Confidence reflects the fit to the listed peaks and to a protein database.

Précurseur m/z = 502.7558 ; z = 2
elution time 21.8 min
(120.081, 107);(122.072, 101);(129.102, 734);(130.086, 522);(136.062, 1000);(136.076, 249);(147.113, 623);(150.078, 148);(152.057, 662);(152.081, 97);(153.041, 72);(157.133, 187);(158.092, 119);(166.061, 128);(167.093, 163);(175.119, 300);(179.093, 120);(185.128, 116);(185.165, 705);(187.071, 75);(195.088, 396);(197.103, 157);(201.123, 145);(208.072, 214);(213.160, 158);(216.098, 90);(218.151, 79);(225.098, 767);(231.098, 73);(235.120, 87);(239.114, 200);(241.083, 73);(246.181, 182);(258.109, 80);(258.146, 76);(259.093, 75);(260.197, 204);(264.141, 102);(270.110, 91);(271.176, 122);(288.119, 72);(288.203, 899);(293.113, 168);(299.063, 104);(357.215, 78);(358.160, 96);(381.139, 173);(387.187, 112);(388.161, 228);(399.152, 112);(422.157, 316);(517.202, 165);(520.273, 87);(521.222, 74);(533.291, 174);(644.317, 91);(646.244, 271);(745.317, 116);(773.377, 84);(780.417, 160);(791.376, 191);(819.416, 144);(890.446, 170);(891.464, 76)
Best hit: SHYEEVIK
Estimated confidence: 99%
Calculated monoisotopic mass: 1003.4975 Da
Intensity explained: 34%
Organism: Proteus mirabilis
Observed mass: 1003.497 Da
Marked peaks: 129.102 = y1-H2O | 130.086 = y1-NH3 | 136.076 = imm(Y) | 147.113 = y1 | 197.103 = a2 | 225.098 = b2 | 260.197 = y2 | 358.160 = EEV internal | 388.161 = b3 | 422.157 = YEE internal | 517.202 = b4 | 521.222 = YEEV internal | 646.244 = b5 | 745.317 = b6 | 780.417 = y6

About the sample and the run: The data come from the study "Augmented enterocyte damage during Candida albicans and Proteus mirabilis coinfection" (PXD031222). Species in the dataset: Candida albicans and Proteus mirabilis HI4320. Recorded for this sample: strain: HI4320; medium: KBM cell culture medium; treatment: none (unconditioned medium); time: 5 h. The digestion used trypsin. Acquisition instrument: Q Exactive HF.